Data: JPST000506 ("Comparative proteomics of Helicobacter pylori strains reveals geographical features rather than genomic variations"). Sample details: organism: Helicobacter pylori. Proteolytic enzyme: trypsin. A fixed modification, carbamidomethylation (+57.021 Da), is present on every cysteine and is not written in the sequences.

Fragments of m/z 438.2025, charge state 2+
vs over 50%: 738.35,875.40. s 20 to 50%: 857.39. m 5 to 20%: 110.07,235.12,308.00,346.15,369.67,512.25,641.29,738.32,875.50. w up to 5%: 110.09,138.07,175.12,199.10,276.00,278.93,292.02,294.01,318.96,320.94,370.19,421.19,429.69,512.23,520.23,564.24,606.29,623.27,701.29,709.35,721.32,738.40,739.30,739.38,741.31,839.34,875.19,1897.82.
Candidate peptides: {"HPESSYR": "probable"}
Chemical formula: C37H54N12O13
Monoisotopic mass: 874.3933 Da
Explained intensity: 68%
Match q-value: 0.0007
Protein match: Chaperone protein DnaJ (dnaJ, O25890)
Residues: 310-316
Species: Helicobacter pylori
Measured neutral mass: 874.390 Da
Order taken from the database: S4-Y6
Assigned peaks:
| m/z | ion |
|---|---|
| 110.07 | Imm-H |
| 175.12 | y1 |
| 235.12 | b2 |
| 346.15 | b3-18 |
| 369.67 | y6^2 |
| 429.69 | precursor-17^2 |
| 512.25 | y4 |
| 623.27 | y5-18 |
| 641.29 | y5 |
| 701.29 | b6 |
| 721.32 | y6-17 |
| 738.35 | y6 |
| 875.40 | precursor |